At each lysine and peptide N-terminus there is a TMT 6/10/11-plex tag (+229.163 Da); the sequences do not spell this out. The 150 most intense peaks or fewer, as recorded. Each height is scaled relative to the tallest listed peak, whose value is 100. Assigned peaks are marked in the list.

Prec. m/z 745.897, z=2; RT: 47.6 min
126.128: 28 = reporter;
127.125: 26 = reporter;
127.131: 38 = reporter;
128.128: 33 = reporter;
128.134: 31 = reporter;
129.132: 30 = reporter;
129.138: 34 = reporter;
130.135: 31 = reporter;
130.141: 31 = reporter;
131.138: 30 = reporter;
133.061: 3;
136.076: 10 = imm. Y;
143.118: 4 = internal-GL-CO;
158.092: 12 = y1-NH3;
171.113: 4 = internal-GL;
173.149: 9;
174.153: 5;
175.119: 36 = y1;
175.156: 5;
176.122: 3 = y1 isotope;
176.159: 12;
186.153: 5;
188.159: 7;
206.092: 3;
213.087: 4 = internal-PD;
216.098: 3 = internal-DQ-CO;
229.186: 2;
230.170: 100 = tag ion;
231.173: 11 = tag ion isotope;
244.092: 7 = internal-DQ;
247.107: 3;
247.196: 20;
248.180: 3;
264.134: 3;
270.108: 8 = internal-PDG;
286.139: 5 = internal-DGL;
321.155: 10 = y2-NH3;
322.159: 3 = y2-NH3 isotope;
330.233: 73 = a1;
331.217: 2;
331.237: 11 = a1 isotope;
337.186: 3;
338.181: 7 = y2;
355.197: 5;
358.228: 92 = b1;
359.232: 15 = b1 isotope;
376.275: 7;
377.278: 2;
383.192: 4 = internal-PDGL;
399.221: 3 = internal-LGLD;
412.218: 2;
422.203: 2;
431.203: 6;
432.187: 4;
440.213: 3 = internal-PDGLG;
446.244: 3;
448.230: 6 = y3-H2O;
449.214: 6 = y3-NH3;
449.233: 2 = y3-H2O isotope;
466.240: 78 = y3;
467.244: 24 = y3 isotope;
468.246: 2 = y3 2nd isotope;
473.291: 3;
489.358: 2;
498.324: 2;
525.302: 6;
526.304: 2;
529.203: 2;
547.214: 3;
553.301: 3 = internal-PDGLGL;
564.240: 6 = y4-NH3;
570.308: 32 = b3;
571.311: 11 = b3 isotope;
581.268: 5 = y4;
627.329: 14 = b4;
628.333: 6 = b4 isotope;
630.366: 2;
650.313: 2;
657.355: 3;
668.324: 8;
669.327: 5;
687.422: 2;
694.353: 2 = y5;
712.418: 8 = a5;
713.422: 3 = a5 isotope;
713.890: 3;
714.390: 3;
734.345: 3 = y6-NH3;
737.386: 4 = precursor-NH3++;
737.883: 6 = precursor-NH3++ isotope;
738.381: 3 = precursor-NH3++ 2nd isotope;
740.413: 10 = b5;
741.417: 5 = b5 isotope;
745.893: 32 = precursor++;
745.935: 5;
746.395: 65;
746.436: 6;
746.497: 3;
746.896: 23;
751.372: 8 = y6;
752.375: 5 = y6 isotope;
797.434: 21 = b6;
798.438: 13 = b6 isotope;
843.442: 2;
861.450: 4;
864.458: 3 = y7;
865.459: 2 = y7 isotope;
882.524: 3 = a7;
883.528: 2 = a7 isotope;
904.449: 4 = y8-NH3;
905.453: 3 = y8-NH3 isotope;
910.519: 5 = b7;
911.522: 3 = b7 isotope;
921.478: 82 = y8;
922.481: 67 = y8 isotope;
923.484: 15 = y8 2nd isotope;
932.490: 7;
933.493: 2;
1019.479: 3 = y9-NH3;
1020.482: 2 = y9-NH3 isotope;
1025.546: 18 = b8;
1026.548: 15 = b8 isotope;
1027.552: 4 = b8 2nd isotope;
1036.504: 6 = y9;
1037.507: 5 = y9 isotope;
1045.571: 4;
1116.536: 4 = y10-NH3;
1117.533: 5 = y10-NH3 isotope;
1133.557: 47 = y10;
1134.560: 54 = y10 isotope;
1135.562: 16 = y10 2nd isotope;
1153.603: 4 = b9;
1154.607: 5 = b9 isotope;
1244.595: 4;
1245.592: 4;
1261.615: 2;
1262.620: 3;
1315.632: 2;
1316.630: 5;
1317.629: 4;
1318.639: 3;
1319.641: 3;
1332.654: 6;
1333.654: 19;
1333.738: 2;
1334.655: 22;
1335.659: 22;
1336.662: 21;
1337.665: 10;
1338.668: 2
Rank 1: QPDGLGLDQYR (0.99)
Formula: C62[13C]4H104N17[15N]O21; Explained intensity: 77%

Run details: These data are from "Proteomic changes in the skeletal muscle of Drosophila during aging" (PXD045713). Sample organism: Drosophila melanogaster. Proteins were cut into peptides with trypsin. Instrument = Orbitrap Fusion; fragmentation = HCD.